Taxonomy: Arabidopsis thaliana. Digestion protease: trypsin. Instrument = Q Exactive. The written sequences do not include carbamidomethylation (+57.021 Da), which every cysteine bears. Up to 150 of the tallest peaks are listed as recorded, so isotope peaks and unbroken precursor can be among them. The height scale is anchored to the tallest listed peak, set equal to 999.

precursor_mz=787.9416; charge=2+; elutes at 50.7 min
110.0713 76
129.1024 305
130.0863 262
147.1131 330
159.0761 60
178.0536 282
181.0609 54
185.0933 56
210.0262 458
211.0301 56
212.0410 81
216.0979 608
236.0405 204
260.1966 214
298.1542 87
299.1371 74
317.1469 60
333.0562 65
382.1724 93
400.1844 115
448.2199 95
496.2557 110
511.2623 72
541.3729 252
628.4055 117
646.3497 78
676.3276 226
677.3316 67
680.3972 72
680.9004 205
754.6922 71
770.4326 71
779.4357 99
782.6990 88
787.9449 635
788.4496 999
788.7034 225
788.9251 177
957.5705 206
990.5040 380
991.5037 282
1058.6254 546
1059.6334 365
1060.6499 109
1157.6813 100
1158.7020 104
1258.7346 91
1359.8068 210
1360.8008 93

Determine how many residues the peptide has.
It has 15 residues.

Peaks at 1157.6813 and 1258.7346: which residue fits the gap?
The observed gap, 101.0533, agrees with the residue mass of threonine (T), 101.0477.

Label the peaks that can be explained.
y1+ 147.1131, y2+ 260.1966, y5+ 541.3729, y6+ 628.4055, y9+ 957.5705, y10+ 1058.6254, y11+ 1157.6813, y12+ 1258.7346, y13+ 1359.8068, y13++ 680.3972, b2+ 216.0979, b3+ 317.1469, y1-H2O+ 129.1024, y1-NH3+ 130.0863, b3-H2O+ 299.1371, b4-H2O+ 400.1844, p-NH3++ 779.4357, p++ 787.9449, internal SP 185.0933, p++ isotope 788.4496, y10+ isotope 1059.6334, y13+ isotope 1360.8008

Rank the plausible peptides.
SQTTVTNSKSPALLK
Probability correct: 99%

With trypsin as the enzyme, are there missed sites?
The missed-cleavage count is 1, with no cut after K9.

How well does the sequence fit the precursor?
We calculate m/z 787.9410, so the error is +0.7 ppm.

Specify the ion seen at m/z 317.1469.
Ion: b3+. m/z: 317.1469. Corresponds to the first 3 residues (SQT), charge 1+.

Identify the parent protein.
Potassium transporter 3 (POT3, Q9FE38), residues 657 to 671; number of other genes with the same peptide: 1.